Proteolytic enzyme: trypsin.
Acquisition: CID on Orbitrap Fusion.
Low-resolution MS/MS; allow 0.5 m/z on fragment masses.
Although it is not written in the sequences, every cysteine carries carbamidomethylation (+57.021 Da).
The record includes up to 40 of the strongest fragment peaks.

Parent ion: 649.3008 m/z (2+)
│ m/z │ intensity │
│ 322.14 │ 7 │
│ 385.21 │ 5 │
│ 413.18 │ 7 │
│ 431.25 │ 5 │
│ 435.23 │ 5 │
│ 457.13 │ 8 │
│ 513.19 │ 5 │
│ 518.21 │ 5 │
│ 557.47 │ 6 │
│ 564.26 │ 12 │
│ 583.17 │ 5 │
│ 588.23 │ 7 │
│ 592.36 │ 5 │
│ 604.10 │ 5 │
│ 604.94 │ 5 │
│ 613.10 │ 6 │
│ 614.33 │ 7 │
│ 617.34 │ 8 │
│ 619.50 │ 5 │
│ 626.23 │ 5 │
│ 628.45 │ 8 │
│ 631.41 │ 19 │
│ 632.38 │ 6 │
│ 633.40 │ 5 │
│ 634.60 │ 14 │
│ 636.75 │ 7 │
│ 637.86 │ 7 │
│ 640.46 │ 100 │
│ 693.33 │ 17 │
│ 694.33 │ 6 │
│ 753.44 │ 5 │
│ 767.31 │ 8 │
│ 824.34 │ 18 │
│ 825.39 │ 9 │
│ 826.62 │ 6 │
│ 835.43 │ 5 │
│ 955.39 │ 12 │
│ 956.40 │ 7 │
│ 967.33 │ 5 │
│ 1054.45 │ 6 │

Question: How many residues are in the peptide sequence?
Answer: 10 residues.

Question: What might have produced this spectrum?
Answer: QDVMMEEIFR
Assignment confidence: confident

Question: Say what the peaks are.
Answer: 322.14 y2, 435.23 y3, 457.13 b4-NH3, 564.26 y4, 588.23 b5-NH3, 640.46 precursor-H2O++, 693.33 y5, 694.33 y5 13C, 824.34 y6, 825.39 y6 13C, 955.39 y7, 956.40 y7 13C, 1054.45 y8